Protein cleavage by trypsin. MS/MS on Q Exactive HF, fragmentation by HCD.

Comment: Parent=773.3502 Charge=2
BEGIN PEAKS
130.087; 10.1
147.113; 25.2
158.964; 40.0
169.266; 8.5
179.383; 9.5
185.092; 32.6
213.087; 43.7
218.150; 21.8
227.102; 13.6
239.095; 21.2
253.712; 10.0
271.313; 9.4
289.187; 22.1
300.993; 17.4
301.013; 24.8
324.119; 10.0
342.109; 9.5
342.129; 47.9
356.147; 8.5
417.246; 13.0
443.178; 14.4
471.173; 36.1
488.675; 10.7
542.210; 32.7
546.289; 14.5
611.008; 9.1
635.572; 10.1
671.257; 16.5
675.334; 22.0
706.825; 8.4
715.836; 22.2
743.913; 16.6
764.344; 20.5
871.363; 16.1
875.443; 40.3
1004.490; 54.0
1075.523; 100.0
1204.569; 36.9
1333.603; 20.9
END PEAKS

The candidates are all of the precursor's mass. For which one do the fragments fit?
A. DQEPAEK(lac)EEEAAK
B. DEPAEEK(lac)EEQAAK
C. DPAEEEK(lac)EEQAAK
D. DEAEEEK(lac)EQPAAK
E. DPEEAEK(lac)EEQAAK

E, DPEEAEK(lac)EEQAAK. Matched b and y fragment ions: 4 for A, 14 for B, 14 for C, 4 for D and 18 for E.

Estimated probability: 90%
Peak identities:
1075.523 → y9
1004.490 → y8
342.129 → b3
213.087 → b2
875.443 → y7
1204.569 → y10
471.173 → b4
542.210 → b5
185.092 → a2
147.113 → y1
715.836 → y12²⁺
289.187 → y3
675.334 → y6
218.150 → y2
1333.603 → y11
764.344 → parent-H2O²⁺
671.257 → b6
871.363 → b7
546.289 → y5
443.178 → a4
227.102 → int. PE
417.246 → y4
130.087 → y1-NH3
324.119 → b3-H2O
356.147 → int. PEE
706.825 → y12-H2O²⁺